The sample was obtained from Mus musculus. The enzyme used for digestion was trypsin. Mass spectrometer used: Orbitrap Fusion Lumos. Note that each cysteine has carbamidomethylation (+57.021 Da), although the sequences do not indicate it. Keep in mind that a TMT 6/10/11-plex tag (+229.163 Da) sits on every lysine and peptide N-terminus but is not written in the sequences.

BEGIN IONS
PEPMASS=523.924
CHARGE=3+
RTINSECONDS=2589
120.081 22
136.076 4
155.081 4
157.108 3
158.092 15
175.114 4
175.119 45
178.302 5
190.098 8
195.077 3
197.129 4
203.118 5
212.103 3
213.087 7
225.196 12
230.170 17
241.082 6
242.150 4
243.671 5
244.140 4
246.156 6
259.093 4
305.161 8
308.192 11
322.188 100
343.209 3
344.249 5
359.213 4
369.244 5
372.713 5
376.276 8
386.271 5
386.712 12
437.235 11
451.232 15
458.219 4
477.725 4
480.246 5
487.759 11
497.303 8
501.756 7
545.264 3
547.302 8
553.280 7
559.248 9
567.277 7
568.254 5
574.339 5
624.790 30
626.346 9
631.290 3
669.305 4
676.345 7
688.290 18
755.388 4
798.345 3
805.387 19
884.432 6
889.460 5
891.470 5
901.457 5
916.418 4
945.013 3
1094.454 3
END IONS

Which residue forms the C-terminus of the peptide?
The residue is arginine (R).

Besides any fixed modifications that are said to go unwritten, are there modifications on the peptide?
No, none.

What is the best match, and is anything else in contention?
RQEEETMDFR
Confidence: confident, 99%

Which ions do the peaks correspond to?
120.081 [imm(F)]; 157.108 [y1-H2O]; 158.092 [y1-NH3]; 175.119 [y1]; 230.170 [intact tag]; 241.082 [internal EE-H2O]; 259.093 [internal EE]; 305.161 [y2-NH3]; 322.188 [y2]; 386.271 [b1]; 386.712 [b4 2+]; 451.232 [b5 2+]; 497.303 [b2-NH3]; 501.756 [b6 2+]; 567.277 [b7 2+]; 568.254 [y4]; 624.790 [b8 2+]; 626.346 [b3-NH3]; 669.305 [y5]; 755.388 [b4-NH3]; 798.345 [y6]; 884.432 [b5-NH3]; 901.457 [b5]

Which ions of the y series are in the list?
y1, y2, y4, y5 and y6.

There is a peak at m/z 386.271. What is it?
The ion b1 gives the peak at m/z 386.271; it corresponds to the first residue (R), charge 1+.